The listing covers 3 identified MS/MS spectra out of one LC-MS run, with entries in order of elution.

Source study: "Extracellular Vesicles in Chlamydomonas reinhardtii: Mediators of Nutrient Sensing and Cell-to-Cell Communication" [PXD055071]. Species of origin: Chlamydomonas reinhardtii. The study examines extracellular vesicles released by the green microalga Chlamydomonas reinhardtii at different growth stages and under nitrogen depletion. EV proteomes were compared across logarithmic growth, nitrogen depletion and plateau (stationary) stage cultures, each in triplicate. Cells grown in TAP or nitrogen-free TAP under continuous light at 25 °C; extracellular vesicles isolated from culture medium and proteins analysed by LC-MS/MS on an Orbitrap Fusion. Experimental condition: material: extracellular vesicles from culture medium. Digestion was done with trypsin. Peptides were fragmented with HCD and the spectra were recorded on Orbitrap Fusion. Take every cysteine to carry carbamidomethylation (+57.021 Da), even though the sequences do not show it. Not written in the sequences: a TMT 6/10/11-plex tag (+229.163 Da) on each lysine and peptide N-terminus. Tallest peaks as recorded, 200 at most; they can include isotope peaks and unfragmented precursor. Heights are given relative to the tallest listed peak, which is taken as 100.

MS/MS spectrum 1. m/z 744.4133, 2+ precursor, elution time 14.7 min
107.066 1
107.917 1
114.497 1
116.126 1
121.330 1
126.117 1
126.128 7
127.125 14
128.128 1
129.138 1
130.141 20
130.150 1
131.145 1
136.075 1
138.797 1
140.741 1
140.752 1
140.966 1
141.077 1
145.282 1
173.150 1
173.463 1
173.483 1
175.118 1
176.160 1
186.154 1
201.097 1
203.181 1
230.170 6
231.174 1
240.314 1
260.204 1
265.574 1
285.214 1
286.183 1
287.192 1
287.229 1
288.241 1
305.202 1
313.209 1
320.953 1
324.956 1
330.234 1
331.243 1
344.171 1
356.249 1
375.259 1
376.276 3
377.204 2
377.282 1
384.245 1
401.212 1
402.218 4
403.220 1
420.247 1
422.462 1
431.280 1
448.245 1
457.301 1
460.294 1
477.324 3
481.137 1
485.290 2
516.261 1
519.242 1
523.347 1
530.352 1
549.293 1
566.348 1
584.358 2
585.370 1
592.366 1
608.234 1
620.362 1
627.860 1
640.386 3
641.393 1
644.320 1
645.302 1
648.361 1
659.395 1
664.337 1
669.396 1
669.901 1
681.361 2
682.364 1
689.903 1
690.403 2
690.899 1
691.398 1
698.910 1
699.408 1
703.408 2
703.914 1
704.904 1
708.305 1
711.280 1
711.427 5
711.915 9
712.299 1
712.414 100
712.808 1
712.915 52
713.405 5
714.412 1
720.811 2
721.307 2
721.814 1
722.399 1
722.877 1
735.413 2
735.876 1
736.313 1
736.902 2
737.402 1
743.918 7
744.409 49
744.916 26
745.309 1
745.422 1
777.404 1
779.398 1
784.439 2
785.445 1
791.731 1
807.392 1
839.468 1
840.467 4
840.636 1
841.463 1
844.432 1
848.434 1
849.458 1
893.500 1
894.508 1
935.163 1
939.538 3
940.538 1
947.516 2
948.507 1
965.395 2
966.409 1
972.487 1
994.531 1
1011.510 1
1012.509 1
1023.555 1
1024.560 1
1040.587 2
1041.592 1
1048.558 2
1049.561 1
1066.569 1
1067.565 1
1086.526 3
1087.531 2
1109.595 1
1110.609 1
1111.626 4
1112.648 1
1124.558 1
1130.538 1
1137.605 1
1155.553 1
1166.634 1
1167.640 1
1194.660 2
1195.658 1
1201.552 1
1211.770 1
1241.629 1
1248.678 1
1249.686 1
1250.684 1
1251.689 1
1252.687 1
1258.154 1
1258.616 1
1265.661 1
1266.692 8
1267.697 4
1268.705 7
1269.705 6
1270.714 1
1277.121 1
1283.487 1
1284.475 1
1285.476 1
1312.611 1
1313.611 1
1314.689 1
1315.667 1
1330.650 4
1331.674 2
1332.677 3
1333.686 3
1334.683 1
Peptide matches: {"M[Oxidation]ATVEAYTK": "90%"}
PTMs: oxidation on M1 | Chemical formula: C60[13C]8H112N12[15N]2O20S
Fragment ions: 712.414 -> p-CH4SO²⁺, 712.915 -> p-CH4SO²⁺+i, 744.409 -> p²⁺, 744.916 -> p²⁺+i, 130.141 -> tag reporter, 127.125 -> tag reporter, 126.128 -> tag reporter, 230.170 -> cleaved tag, 713.405 -> b5-CH4SO, 711.427 -> y4, 1111.626 -> y8, 840.467 -> y5, 376.276 -> y1, 939.538 -> y6, 640.386 -> y3, 477.324 -> y2, 1040.587 -> y7, 784.439 -> b6-CH4SO, 377.204 -> b1, 1048.558 -> b8-CH4SO, 485.290 -> b3-CH4SO, 735.413 -> p-H2O²⁺, 584.358 -> b4-CH4SO, 841.463 -> y5+i, 848.434 -> b6, 777.404 -> b5, 940.538 -> y6+i, 1049.561 -> b8-CH4SO+i, 384.245 -> b2-CH4SO, 448.245 -> b2, 648.361 -> b4, 1041.592 -> y7+i, 549.293 -> b3, 1011.510 -> b7, 745.422 -> p²⁺+2i, 1023.555 -> y7-NH3, 129.138 -> tag reporter, 641.393 -> y3+i, 128.128 -> tag reporter, 785.445 -> b6-CH4SO+i, 714.412 -> b5-CH4SO+i, 460.294 -> y2-NH3, 377.282 -> y1+i, 126.117 -> tag reporter, 231.174 -> cleaved tag+i, 420.247 -> a2, 1012.509 -> b7+i, 131.145 -> tag reporter, 620.362 -> a4, 1024.560 -> y7-NH3+i, 136.075 -> imm. Y

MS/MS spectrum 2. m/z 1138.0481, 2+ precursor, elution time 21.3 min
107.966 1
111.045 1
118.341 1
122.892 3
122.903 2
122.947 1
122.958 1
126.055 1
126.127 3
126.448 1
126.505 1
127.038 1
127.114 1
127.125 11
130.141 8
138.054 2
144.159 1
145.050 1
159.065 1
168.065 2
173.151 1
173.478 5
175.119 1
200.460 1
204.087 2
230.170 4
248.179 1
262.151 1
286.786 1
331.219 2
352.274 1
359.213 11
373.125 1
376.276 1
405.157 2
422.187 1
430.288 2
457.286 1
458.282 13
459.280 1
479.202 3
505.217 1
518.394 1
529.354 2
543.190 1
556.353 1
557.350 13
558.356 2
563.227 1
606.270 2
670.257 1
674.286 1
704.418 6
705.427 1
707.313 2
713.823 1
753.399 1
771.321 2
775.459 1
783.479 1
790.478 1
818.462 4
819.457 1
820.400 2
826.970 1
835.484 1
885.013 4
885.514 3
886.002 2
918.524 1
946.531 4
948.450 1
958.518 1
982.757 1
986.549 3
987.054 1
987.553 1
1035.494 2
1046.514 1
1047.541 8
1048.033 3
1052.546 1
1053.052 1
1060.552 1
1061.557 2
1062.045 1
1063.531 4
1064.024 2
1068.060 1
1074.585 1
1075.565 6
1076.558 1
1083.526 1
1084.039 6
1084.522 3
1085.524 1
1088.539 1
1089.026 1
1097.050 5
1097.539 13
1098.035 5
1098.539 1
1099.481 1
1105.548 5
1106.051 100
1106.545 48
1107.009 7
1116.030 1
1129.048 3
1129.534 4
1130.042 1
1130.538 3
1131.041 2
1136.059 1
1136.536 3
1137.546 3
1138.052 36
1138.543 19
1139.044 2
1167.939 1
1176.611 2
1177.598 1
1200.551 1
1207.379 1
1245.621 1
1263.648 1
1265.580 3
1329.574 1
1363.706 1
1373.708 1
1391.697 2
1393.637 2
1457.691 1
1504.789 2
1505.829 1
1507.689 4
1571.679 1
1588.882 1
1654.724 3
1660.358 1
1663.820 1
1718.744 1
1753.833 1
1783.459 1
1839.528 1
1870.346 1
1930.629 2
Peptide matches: {"EVVFNQETSQLTTM[Oxidation]CSR": "99%"}
PTMs: oxidation on M14 | Chemical formula: C91[13C]4H156N25[15N]O34S2 | Species: Chlamydomonas reinhardtii
Fragment ions: 1106.051 -> p-CH4SO²⁺, 1106.545 -> p-CH4SO²⁺+i, 1138.052 -> p²⁺, 458.282 -> b2, 557.350 -> b3, 127.125 -> tag reporter, 359.213 -> b1, 130.141 -> tag reporter, 1075.565 -> b7, 704.418 -> b4, 818.462 -> b5, 1507.689 -> y13-CH4SO, 230.170 -> cleaved tag, 1129.534 -> p-NH3²⁺, 126.127 -> tag reporter, 1129.048 -> p-H2O²⁺, 1136.536 -> y10-CH4SO, 1130.538 -> p-NH3²⁺+2i, 1137.546 -> y10-CH4SO+i, 1265.580 -> y11-CH4SO, 430.288 -> a2, 1035.494 -> y9-CH4SO, 1391.697 -> b10, 1504.789 -> b11, 331.219 -> a1, 1176.611 -> b8, 529.354 -> a3, 606.270 -> y5-CH4SO, 820.400 -> y7-CH4SO, 405.157 -> y3-NH3, 1393.637 -> y12-CH4SO, 707.313 -> y6-CH4SO, 1131.041 -> p-NH3²⁺+3i, 558.356 -> b3+i, 175.119 -> y1, 1571.679 -> y13, 1130.042 -> p-NH3²⁺+i, 1099.481 -> y9, 505.217 -> y4-CH4SO, 262.151 -> y2, 1718.744 -> y14, 1263.648 -> b9, 1329.574 -> y11, 1363.706 -> a10, 422.187 -> y3, 705.427 -> b4+i

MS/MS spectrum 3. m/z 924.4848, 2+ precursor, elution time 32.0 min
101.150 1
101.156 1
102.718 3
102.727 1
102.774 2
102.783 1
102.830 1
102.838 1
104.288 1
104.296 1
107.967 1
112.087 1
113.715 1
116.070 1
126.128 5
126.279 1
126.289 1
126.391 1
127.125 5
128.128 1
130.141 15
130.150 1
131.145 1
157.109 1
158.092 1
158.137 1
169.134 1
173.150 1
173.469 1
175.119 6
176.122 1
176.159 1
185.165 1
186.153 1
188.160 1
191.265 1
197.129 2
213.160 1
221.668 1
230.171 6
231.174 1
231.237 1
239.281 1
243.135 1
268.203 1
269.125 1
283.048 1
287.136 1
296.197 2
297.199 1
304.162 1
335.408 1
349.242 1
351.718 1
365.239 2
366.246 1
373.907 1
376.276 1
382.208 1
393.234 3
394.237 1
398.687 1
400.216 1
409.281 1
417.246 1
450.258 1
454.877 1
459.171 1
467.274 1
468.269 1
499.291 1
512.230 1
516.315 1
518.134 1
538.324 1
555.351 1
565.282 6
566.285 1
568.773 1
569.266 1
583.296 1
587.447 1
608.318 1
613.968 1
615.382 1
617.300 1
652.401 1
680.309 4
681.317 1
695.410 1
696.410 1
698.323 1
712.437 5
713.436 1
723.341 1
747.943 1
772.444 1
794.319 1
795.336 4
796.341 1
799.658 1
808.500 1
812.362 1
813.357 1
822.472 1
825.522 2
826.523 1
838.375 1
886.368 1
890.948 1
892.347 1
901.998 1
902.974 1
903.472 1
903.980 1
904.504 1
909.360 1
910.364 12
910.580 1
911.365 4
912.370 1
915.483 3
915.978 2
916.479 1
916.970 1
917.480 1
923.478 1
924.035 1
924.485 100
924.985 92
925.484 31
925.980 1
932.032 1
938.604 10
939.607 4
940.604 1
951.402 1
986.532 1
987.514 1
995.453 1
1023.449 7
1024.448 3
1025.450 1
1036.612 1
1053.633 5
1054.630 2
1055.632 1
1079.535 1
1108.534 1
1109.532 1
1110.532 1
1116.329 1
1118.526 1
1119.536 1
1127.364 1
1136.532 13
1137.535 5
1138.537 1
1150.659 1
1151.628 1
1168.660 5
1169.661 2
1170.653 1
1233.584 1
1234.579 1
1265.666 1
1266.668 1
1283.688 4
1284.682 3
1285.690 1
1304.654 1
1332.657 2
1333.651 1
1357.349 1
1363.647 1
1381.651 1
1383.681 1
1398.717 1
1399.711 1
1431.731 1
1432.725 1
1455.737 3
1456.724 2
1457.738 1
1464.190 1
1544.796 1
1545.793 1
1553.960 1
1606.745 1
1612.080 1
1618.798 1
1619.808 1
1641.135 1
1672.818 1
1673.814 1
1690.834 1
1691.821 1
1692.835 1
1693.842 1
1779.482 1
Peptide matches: {"YGDDDDLLPVVLER": "99%"}
PTMs: only the fixed ones | Chemical formula: C79[13C]4H131N18[15N]O28 | Species: Chlamydomonas reinhardtii
Fragment ions: 924.485 -> p²⁺, 924.985 -> p²⁺+i, 925.484 -> p²⁺+2i, 130.141 -> tag reporter, 1136.532 -> b8, 910.364 -> b6, 938.604 -> y8, 1023.449 -> b7, 175.119 -> y1, 230.171 -> cleaved tag, 565.282 -> b3, 1137.535 -> b8+i, 1053.633 -> y9, 712.437 -> y6, 127.125 -> tag reporter, 126.128 -> tag reporter, 1168.660 -> y10, 795.336 -> b5, 680.309 -> b4, 939.607 -> y8+i, 1283.688 -> y11, 911.365 -> b6+i, 1455.737 -> y13, 1024.448 -> b7+i, 1284.682 -> y11+i, 393.234 -> b1, 915.483 -> p-H2O²⁺, 1169.661 -> y10+i, 915.978 -> p-H2O²⁺+i, 1054.630 -> y9+i, 365.239 -> a1, 1332.657 -> b10, 296.197 -> internal PVV, 197.129 -> internal PV, 825.522 -> y7, 695.410 -> y6-NH3, 796.341 -> b5+i, 713.436 -> y6+i, 1108.534 -> a8, 417.246 -> y3, 1138.537 -> b8+2i, 681.317 -> b4+i, 566.285 -> b3+i, 516.315 -> y4, 916.479 -> p-H2O²⁺+2i, 1431.731 -> b11, 400.216 -> y3-NH3, 925.980 -> p²⁺+3i, 1333.651 -> b10+i, 169.134 -> internal PV-CO, 287.136 -> y2-NH3, 450.258 -> b2, 1109.532 -> a8+i, 1398.717 -> y12, 940.604 -> y8+2i, 912.370 -> b6+2i, 1399.711 -> y12+i, 538.324 -> internal PVVLE, 995.453 -> a7, 826.523 -> y7+i, 1432.725 -> b11+i, 1055.632 -> y9+2i, 304.162 -> y2, 409.281 -> internal LPVV, 1233.584 -> b9, 1285.690 -> y11+2i, 394.237 -> b1+i, 1118.526 -> b8-H2O, 131.145 -> tag reporter, 243.135 -> internal LE, 1025.450 -> b7+2i, 499.291 -> y4-NH3, 1151.628 -> y10-NH3, 231.174 -> cleaved tag+i, 158.092 -> y1-NH3, 1304.654 -> a10, 696.410 -> y6-NH3+i, 1266.668 -> y11-NH3, 808.500 -> y7-NH3, 1234.579 -> b9+i, 366.246 -> a1+i, 157.109 -> y1-H2O, 615.382 -> y5, 1544.796 -> b12, 1150.659 -> y10-H2O, 1545.793 -> b12+i, 176.122 -> y1+i, 128.128 -> tag reporter, 1265.666 -> y11-H2O, 1119.536 -> b8-H2O+i, 1036.612 -> y9-NH3, 1110.532 -> a8+2i, 185.165 -> internal VL-CO, 112.087 -> imm. R-NH3, 892.347 -> b6-H2O, 459.171 -> internal DDDL, 297.199 -> internal PVV+i, 213.160 -> internal VL